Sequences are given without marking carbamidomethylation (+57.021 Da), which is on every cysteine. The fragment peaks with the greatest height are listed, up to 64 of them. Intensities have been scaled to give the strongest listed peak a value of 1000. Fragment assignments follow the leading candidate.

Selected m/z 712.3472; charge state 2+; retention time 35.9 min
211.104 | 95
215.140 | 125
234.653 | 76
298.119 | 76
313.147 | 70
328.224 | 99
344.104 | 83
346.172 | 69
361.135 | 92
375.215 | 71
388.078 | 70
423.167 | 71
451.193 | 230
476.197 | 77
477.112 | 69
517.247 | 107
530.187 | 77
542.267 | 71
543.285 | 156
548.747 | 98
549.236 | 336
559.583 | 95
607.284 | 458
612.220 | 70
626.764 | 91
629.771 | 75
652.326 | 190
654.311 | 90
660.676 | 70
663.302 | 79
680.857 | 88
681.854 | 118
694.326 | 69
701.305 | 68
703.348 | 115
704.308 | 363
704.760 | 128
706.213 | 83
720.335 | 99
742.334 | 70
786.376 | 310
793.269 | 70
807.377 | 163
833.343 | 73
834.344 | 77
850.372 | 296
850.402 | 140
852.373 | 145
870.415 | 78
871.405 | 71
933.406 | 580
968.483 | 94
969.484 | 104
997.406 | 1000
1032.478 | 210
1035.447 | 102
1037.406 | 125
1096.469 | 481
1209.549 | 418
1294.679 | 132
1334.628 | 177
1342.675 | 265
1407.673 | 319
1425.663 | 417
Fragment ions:
451.193: y3 +EM[+15.9949]R
607.284: y5 +GV
850.372: y7 +NE
997.406: y8 +M[+15.9949]
1096.469: y9 +V
548.747: y9++
1209.549: y10 +L
215.140: b2 +TL
328.224: b3 +L
543.285: y5-CH4SO
786.376: y7-CH4SO
833.343: y7-NH3
933.406: y8-CH4SO
1032.478: y9-CH4SO
703.348: parent-H2O++
834.344: y7-NH3 isotope
Hits:
1. TLLVM[+15.9949]NEGVEM[+15.9949]R, probability 99%
PTMs: oxidation on M5 and oxidation on M11 | Intensity explained: 45% | Backbone bonds with an ion: 6 of 11 | Source protein: Complement C4-B isoform X1 (c4b, A0A6P6R371) | Location: 917-928

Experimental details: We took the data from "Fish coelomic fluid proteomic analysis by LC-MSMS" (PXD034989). Protein cleavage by trypsin. Source instrument: timsTOF Pro.